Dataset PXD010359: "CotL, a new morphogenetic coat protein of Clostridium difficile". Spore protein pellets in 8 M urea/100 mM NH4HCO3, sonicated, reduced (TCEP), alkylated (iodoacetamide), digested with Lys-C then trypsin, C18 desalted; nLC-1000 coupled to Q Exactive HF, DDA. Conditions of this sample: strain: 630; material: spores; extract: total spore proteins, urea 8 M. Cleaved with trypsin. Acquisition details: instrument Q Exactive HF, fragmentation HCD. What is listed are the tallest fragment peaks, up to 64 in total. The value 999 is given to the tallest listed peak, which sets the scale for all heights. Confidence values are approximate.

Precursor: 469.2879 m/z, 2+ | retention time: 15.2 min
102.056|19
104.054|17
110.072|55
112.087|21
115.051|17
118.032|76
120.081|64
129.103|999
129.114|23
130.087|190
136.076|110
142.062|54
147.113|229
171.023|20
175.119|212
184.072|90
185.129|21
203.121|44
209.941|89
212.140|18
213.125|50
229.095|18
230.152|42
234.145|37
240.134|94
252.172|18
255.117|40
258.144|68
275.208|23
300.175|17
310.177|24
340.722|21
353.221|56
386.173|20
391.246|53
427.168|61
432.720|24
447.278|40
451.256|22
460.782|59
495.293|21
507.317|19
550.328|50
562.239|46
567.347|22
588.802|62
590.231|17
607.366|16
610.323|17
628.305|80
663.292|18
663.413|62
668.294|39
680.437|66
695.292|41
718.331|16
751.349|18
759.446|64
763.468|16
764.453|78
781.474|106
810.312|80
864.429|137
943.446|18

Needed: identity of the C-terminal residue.
R = arginine.

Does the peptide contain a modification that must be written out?
The answer is yes: carbamidomethylation on the N-terminus.

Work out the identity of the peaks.
ion	m/z
y1	175.119
y4	567.347
y5	680.437
y5²⁺	340.722
y6	781.474
y6²⁺	391.246
b2	258.144
b5	607.366
b6	763.468
y3-NH3	451.256
y4-NH3	550.328
y5-NH3	663.413
y6-NH3	764.453
b2-H2O	240.134
b3-H2O	353.221
a1	129.103
a2	230.152
p-NH3²⁺	460.782
immonium H	110.072
immonium R-NH3	112.087
immonium R	129.114

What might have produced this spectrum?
{"[+57.0215]-VTIVHRR": 0.85}